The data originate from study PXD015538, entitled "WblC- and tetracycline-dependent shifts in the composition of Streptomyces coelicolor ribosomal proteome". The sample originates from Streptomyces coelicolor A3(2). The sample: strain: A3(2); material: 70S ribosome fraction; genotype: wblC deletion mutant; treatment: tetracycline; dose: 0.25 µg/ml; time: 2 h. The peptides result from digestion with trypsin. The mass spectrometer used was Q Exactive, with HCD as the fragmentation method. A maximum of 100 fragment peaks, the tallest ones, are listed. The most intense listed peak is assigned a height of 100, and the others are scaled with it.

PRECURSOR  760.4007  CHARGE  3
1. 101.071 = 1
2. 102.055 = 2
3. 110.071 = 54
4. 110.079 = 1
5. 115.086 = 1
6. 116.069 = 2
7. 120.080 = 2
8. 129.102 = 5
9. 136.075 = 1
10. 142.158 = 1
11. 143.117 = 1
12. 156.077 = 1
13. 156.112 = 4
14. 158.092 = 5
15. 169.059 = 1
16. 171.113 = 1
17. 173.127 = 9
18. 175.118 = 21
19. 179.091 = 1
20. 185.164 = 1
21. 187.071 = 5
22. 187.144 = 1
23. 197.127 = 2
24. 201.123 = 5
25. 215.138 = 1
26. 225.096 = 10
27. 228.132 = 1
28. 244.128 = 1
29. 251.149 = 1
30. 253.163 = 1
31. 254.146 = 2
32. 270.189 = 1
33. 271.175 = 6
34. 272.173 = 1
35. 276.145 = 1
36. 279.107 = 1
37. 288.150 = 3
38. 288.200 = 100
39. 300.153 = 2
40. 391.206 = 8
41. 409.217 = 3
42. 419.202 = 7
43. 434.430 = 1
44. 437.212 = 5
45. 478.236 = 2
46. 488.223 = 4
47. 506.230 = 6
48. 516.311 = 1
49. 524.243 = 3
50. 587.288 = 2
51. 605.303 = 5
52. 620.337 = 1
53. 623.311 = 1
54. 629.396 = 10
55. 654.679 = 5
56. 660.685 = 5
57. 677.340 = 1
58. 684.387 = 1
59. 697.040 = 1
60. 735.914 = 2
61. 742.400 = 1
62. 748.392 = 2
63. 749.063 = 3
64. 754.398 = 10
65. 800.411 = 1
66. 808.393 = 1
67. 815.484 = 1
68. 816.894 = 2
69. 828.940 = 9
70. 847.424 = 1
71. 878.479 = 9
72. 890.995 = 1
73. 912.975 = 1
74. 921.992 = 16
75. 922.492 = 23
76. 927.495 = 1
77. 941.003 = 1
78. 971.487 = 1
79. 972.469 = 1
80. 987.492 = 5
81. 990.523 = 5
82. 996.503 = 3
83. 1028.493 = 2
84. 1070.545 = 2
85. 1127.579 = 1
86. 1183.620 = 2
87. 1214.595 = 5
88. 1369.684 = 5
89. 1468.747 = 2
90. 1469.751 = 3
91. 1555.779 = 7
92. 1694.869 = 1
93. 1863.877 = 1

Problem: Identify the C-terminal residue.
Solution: Arginine (R).

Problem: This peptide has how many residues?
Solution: 21 residues long.

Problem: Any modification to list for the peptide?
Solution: No, none.

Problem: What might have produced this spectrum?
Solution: EGIHSVGELVARSEADLLDIR (99%)

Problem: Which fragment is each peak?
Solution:
102.055 → a1
110.071 → imm(H)
143.117 → internal-GI-CO
158.092 → y1-NH3
169.059 → b2-H2O
171.113 → internal-GI
175.118 → y1
187.071 → b2
225.096 → internal-HS
244.128 → internal-SVG
251.149 → internal-IH
270.189 → y2-H2O
271.175 → y2-NH3
288.200 → y2
300.153 → b3
409.217 → a4
419.202 → b4-H2O
437.212 → b4
506.230 → b5-H2O
516.311 → y4
524.243 → b5
605.303 → b6-H2O
623.311 → b6
629.396 → y5
660.685 → y18+++
735.914 → y13++
754.398 → prec-H2O+++
816.894 → b16-H2O++
828.940 → y15++
878.479 → y16++
921.992 → y17++
922.492 → y17++ 13C
987.492 → b19-H2O++
990.523 → y18++
996.503 → b19++